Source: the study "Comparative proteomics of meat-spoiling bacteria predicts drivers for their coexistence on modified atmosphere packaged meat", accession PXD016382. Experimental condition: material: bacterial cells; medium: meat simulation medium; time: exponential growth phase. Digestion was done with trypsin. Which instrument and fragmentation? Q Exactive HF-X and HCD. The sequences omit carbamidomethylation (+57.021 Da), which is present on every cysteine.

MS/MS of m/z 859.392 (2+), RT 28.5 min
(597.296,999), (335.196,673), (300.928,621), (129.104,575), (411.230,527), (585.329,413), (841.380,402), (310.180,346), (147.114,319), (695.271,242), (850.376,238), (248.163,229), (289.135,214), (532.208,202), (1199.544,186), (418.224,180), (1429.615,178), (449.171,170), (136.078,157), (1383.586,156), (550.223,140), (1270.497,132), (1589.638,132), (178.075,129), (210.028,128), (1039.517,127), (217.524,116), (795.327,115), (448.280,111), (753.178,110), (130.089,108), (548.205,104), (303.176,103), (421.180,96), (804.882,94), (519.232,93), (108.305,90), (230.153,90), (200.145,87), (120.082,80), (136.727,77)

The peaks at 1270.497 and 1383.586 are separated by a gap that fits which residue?
The gap comes to 113.089. The residue that fits is leucine or isoleucine (L/I), residue mass 113.084.

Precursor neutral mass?
Taking the proton mass 1.00728 off the m/z and then multiplying by 2 gives 1716.769 Da.

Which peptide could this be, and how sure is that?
{"KCTECGEQNYISTK": 0.99}

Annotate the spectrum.
129.104	y1-H2O+
130.089	y1-NH3+
136.078	immonium Y
147.114	y1+
230.153	y2-H2O+
248.163	y2+
289.135	b2+
335.196	y3+
418.224	y7-H2O++
448.280	y4+
519.232	b4+
795.327	y13++
850.376	p-H2O++
1039.517	y9+
1199.544	y10+
1270.497	b10+
1383.586	b11+

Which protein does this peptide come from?
Large ribosomal subunit protein bL33 (rpmG, A0A1D2L7K7, Brochothrix thermosphacta), residues 8 to 21.

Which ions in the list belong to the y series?
y1, y2, y3, y4, y9, y10 and y13.

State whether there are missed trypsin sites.
1 (after K1).

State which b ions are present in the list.
b2, b4, b10 and b11.